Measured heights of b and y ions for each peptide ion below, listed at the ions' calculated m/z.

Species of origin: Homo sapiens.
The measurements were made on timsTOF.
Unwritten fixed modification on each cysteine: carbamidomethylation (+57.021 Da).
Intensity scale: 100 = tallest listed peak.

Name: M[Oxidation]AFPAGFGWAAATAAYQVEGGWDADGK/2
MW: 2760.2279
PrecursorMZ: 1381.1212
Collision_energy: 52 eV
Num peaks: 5
934.390 52 y9
1161.517 64 y11
1324.580 59 y12
1366.625 100 b14
1600.725 36 b16

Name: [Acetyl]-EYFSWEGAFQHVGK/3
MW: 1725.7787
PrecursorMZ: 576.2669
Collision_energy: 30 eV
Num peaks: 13
303.203 42 y3
335.124 73 b2
358.198 56 y6²⁺
486.749 72 y9²⁺
568.320 59 y5
579.788 64 y10²⁺
623.304 71 y11²⁺
696.838 42 y12²⁺
715.389 89 y6
778.370 43 y13²⁺
786.426 43 y7
843.447 92 y8
972.490 100 y9

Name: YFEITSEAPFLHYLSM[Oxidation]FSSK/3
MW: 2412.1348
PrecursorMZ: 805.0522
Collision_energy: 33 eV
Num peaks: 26
311.139 63 b2
321.177 28 y3
440.182 82 b3
553.266 54 b4
558.263 20 y9²⁺
654.313 27 b5
702.313 11 y6
736.866 37 y12²⁺
741.345 15 b6
772.384 38 y13²⁺
815.397 6 y7
836.906 33 y14²⁺
856.422 27 b14²⁺
870.388 8 b7
880.422 62 y15²⁺
899.938 12 b15²⁺
930.945 100 y16²⁺
941.425 9 b8
973.456 9 b16²⁺
978.460 12 y8
987.487 46 y17²⁺
1052.009 87 y18²⁺
1115.519 21 y9
1125.543 27 y19²⁺
1185.546 14 b10
1228.603 19 y10

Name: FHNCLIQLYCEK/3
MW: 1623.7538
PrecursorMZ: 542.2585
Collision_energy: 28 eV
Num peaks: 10
276.155 43 y2
420.700 69 y6²⁺
436.186 23 y3
559.208 28 b4
599.249 60 y4
672.292 38 b5
712.333 100 y5
785.376 33 b6
840.392 42 y6
953.476 28 y7

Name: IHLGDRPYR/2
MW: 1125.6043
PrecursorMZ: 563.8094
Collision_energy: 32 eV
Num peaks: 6
251.150 81 b2
364.234 50 b3
421.256 100 b4
763.385 76 y6
876.469 87 y7
952.500 83 b8

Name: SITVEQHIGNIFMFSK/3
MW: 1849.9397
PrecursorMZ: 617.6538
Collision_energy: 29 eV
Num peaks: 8
302.171 55 b3
725.861 90 y12²⁺
772.406 50 y6
775.395 21 y13²⁺
825.919 100 y14²⁺
886.449 29 y7
943.471 32 y8
965.505 25 b9